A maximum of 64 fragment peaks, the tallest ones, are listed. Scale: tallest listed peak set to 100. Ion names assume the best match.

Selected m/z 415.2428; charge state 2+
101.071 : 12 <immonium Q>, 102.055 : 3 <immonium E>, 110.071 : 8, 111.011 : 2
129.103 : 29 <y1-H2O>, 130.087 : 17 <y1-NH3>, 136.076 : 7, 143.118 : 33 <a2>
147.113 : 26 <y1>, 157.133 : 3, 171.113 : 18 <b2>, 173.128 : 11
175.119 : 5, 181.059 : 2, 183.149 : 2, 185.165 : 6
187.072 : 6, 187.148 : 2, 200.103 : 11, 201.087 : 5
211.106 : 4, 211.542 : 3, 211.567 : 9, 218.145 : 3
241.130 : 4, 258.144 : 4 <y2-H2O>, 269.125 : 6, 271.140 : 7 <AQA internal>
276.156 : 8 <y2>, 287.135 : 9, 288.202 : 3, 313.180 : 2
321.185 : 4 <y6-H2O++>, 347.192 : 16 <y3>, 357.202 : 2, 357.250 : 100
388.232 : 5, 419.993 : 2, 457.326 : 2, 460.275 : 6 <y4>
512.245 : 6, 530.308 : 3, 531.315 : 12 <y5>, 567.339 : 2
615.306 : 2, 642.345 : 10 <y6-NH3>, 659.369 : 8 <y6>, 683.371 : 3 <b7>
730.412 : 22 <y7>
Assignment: VAQAIAEK
How sure: near certain
PTMs: none
Calculated monoisotopic mass: 828.4705 Da
Precursor mass error: +0.6 ppm
Intensity explained: 50%
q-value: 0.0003
Taxon: Bacillus subtilis
Observed mass: 828.471 Da

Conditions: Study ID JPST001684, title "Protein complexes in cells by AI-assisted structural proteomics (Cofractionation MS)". Organism(s): Bacillus subtilis subsp. subtilis str. 168. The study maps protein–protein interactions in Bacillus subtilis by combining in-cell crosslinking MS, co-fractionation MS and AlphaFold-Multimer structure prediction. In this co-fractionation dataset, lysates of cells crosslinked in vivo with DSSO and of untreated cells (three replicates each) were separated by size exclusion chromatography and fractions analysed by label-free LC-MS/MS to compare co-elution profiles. The sample: strain: 168. The proteins had been digested by trypsin. The experiment used Q Exactive as its mass spectrometer.